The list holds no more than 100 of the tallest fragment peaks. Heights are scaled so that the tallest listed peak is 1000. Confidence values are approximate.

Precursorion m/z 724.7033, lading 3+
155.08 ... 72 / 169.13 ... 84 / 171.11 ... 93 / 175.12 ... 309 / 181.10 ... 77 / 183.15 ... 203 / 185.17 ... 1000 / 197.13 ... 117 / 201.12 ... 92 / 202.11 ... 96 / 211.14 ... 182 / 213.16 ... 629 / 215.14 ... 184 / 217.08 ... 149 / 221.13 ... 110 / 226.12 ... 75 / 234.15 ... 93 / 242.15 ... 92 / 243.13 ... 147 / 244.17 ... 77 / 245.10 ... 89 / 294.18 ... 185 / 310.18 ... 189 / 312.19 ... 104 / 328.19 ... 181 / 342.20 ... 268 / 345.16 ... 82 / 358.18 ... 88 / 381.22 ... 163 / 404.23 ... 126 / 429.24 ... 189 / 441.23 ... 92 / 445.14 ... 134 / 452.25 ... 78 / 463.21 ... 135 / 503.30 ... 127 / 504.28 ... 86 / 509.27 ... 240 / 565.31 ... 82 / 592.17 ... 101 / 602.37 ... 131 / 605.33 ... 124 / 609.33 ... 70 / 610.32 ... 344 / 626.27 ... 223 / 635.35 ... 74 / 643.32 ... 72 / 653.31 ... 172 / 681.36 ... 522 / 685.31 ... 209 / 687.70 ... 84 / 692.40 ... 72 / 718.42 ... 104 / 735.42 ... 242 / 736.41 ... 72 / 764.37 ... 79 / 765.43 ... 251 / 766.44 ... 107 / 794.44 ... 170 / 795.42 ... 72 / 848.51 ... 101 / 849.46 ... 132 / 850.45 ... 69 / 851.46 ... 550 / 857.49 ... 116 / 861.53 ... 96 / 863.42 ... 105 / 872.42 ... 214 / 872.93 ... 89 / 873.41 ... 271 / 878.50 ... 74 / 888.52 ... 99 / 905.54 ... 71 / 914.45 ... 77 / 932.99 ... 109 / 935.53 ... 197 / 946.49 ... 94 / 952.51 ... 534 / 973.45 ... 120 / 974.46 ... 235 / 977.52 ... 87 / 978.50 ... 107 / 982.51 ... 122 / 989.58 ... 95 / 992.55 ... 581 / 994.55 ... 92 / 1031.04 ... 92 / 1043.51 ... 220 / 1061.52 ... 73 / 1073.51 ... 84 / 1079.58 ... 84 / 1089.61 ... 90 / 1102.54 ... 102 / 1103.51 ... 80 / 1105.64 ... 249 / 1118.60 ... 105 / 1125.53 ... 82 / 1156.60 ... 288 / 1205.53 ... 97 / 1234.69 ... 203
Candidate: VIDTPITEM[Oxidation]GFTGLATGAAYK
Confidence: high
Formula: C97H154N22O32S | Calculated mass: 2171.0820 Da | Cleavages seen: 14 of 20 | Protein match: Pyruvate dehydrogenase E1 component subunit beta (PDH, D8LIJ4) | Precursor neutral mass: 2171.088 Da | Stretches of unproven order: V1-I2, P5-M9, Y20-K21
Explained peaks:
185.17 a2
213.16 b2
242.15 int GLA
294.18 int TPI-H2O
310.18 y2
312.19 int TPI
328.19 b3
381.22 y3
429.24 b4
441.23 int PITE
452.25 y4
509.27 y5
610.32 y6
643.32 y13-H2O(2+)
681.36 y7
794.44 y8
851.46 y9
914.45 y18-NH3(2+)
952.51 y10
1073.51 b10
1156.60 y12

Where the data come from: Sample: Ectocarpus siliculosus. Sample details: strain: Ec32; material: histones from isolated nuclei; extract: acid-extracted histones, SDS-PAGE gel band, protease digest. Protein cleavage by trypsin. Peptides were fragmented with HCD and the spectra were recorded on Q Exactive HF-X.